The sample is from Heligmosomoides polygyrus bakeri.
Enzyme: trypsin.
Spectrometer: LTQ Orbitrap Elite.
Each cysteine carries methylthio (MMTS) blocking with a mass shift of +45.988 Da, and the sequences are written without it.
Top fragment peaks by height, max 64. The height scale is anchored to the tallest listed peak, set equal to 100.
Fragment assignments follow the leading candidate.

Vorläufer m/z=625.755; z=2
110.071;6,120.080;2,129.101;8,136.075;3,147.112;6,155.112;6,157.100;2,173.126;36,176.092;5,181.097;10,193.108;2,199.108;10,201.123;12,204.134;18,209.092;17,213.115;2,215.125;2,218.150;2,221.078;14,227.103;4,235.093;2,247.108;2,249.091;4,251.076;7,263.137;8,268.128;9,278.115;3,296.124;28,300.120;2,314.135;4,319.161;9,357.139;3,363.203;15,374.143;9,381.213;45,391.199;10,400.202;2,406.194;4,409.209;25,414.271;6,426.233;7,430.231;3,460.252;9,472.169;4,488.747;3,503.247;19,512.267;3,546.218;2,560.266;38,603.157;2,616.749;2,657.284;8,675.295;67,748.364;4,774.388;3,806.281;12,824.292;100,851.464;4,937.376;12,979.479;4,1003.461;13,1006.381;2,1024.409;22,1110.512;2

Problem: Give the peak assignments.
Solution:
- 129.10: y1-H2O
- 147.11: y1
- 199.11: a2
- 201.12: SL internal
- 204.13: y2
- 209.09: b2-H2O
- 227.10: b2
- 296.12: b3-H2O
- 300.12: PSD internal
- 314.14: b3
- 319.16: y3
- 357.14: N[+0.9840]GPS internal
- 406.19: y4
- 409.21: b4-H2O
- 503.25: y5
- 560.27: y6
- 616.75: prec-H2O++
- 657.28: y7-H2O
- 675.30: y7
- 806.28: y8-H2O
- 824.29: y8
- 937.38: y9
- 1024.41: y10

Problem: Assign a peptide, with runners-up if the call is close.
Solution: {"EPSLCN[+0.9840]GPSDGK": "99%"}